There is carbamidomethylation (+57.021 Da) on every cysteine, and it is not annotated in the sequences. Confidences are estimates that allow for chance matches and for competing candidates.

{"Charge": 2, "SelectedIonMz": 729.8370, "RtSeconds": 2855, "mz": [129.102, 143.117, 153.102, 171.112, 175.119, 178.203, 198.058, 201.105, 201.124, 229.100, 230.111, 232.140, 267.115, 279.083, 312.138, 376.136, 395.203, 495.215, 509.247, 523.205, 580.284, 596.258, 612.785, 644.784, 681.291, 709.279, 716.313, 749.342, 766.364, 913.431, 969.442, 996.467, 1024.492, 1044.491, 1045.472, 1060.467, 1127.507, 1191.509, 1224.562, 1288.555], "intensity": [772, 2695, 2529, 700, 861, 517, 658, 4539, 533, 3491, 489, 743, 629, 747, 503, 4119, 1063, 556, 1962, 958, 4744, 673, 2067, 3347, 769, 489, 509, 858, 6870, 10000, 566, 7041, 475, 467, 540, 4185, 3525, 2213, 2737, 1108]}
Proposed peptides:
1. GIPMM(ox)FWANYGR - almost certain, 99%
Elemental formula: C67H95N17O16S2 | Bonds covered: 10 of 11 | Source protein: ATP-dependent helicase NAM7 (NAM7, P30771) | Location: 679-690 | Protein's organism: Saccharomyces cerevisiae | Precursor neutral mass: 1457.659 Da | Order taken from the database: G1-I2
Assigned peaks: 143.12 (a(2)+), 153.10 (b(2)-H2O+), 171.11 (b(2)+), 175.12 (y(1)+), 201.11 (internal PM-CO), 229.10 (internal PM), 232.14 (y(2)+), 279.08 (internal MM(ox)), 376.14 (internal PMM(ox)), 395.20 (y(3)+), 509.25 (y(4)+), 523.21 (internal PMM(ox)F), 580.28 (y(5)+), 596.26 (y(9)++), 612.79 (y(10)-CH4SO++), 644.78 (y(10)++), 709.28 (internal PMM(ox)FW), 749.34 (y(6)-NH3+), 766.36 (y(6)+), 913.43 (y(7)+), 996.47 (y(8)-CH4SO+), 1060.47 (y(8)+), 1127.51 (y(9)-CH4SO+), 1191.51 (y(9)+), 1224.56 (y(10)-CH4SO+), 1288.56 (y(10)+)

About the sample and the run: Sample: Saccharomyces cerevisiae. Sample conditions: method: Orbitrap Fusion Lumos, C-terminal FLAG tag dataset. Protein digestion was performed with trypsin.